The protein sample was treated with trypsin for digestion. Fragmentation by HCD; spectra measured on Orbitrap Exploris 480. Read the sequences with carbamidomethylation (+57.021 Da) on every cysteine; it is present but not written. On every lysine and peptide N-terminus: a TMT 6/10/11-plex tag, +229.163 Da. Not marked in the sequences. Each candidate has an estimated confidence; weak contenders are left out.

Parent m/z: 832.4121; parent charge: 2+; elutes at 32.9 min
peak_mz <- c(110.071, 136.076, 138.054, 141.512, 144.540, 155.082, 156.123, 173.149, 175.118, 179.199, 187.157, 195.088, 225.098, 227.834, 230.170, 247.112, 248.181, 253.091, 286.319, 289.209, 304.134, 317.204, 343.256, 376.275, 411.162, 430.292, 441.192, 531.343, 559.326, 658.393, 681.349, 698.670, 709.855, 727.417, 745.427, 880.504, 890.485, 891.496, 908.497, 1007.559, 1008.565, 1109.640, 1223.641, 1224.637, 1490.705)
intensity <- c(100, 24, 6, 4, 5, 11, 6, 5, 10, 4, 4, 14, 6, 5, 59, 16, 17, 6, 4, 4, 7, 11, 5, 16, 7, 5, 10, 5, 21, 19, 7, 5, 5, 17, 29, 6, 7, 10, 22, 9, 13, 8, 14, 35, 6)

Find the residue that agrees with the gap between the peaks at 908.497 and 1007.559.
The gap equals 99.062 and corresponds to valine (V), which has a residue mass of 99.068.

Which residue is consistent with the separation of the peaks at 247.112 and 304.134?
Subtraction gives 57.022, which matches the residue mass of glycine (G) (57.021).

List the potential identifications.
SLEVSYVTDHGPM
Certainty: 0.99

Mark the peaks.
{"110.071": "H immonium", "136.076": "Y immonium", "155.082": "internal GP", "195.088": "internal HG", "230.170": "tag ion", "247.112": "y2", "289.209": "a1", "304.134": "y3", "317.204": "b1", "411.162": "internal TDHG", "430.292": "b2", "441.192": "y4", "531.343": "a3", "559.326": "b3", "658.393": "b4", "727.417": "b5-H2O", "745.427": "b5", "880.504": "a6", "890.485": "b6-H2O", "908.497": "b6", "1007.559": "b7", "1223.641": "b9"}

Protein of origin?
Immunoglobulin delta heavy chain (P0DOX3), residues 500 to 512; it is shared, with other genes numbering 1.

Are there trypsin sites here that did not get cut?
Missed sites: 0.

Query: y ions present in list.
y2, y3 and y4.